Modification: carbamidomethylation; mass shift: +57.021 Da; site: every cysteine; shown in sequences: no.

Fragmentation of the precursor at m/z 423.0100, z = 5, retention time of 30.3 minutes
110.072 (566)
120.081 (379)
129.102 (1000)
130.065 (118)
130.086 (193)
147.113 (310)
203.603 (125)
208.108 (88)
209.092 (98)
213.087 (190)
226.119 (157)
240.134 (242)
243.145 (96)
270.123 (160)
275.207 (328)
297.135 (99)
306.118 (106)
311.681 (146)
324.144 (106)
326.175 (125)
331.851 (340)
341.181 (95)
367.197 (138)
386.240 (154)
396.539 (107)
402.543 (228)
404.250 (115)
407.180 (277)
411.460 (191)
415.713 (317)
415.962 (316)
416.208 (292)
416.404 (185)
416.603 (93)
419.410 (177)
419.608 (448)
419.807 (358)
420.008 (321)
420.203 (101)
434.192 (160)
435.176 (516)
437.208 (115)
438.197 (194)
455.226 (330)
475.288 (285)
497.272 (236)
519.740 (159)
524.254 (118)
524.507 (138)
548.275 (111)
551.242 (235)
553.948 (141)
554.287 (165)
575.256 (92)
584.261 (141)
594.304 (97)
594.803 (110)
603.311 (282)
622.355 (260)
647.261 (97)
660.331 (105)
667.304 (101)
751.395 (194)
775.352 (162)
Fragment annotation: {"110.07": "Imm-H", "120.08": "Imm-F", "129.10": "y1-H2O", "130.09": "y1-NH3", "147.11": "y1", "213.09": "internal PD", "243.15": "internal KN", "275.21": "y2", "297.14": "b2-H2O", "311.68": "y5++", "324.14": "internal WH", "331.85": "y8+++", "341.18": "internal PDK", "367.20": "y6-H2O++", "386.24": "y3-H2O", "402.54": "y10+++", "404.25": "y3", "419.41": "precursor-H2O^5", "419.61": "precursor-NH3^5", "419.81": "precursor-NH3^5 13C", "420.01": "precursor-NH3^5 13C2", "434.19": "b3-H2O", "435.18": "b3-NH3", "455.23": "internal PDKN", "475.29": "y4", "497.27": "y8++", "551.24": "b9-NH3++", "553.95": "y14+++", "554.29": "y14+++ 13C", "594.30": "y10-H2O++", "594.80": "y10-NH3++", "603.31": "y10++", "622.36": "y5", "647.26": "b5-NH3", "660.33": "y11++", "667.30": "internal PDKNPD", "751.40": "y6", "775.35": "b6-NH3"}
Proposed peptide: QWHPDKNPDNKEFAEKK
Confidence: firm, 99%
Molecular formula: C94H139N27O29; Error: -4.5 ppm; Explained intensity: 69%; Backbone bonds with an ion: 10 of 16; Source protein: DnaJ homolog subfamily B member 2 (DNAJB2, P25686); Species: Homo sapiens; Measured neutral mass: 2110.014 Da

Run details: Organism of origin: Homo sapiens. For these spectra the fragmentation method was HCD.